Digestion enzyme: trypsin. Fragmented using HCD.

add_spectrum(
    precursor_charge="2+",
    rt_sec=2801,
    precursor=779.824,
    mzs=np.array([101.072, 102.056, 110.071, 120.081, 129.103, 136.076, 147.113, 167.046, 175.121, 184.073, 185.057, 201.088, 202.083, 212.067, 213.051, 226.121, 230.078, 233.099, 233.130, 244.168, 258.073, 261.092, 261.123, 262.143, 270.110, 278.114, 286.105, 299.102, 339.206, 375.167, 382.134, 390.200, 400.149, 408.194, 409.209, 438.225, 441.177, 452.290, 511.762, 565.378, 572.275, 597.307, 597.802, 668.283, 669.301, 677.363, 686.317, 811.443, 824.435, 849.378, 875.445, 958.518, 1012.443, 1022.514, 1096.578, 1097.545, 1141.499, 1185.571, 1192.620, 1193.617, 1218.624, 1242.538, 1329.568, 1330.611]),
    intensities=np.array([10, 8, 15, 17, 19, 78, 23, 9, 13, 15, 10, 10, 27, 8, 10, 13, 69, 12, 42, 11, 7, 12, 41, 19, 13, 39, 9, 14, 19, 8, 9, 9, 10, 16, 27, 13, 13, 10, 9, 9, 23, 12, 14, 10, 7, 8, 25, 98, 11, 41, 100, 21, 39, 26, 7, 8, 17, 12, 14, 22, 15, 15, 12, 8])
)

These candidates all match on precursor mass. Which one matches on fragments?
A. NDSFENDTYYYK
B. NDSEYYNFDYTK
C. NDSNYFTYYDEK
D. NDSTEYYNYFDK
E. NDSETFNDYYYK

Answer: D, NDSTEYYNYFDK. Matched b and y ions by option: 4 for A, 4 for B, 4 for C, 11 for D and 5 for E.

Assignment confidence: 0.99
Fragment assignments: {"imm(E)": 102.056, "imm(F)": 120.081, "y(1)-18": 129.103, "imm(Y)": 136.076, "y(1)": 147.113, "a(2)": 202.083, "b(2)-18": 212.067, "b(2)-17": 213.051, "b(2)": 230.078, "y(2)": 262.143, "b(3)-18": 299.102, "b(4)-18": 400.149, "y(3)": 409.209, "YYN internal": 441.177, "y(4)": 572.275, "y(5)": 686.317, "y(6)": 849.378, "y(7)": 1012.443, "y(8)": 1141.499, "y(9)": 1242.538, "y(10)": 1329.568}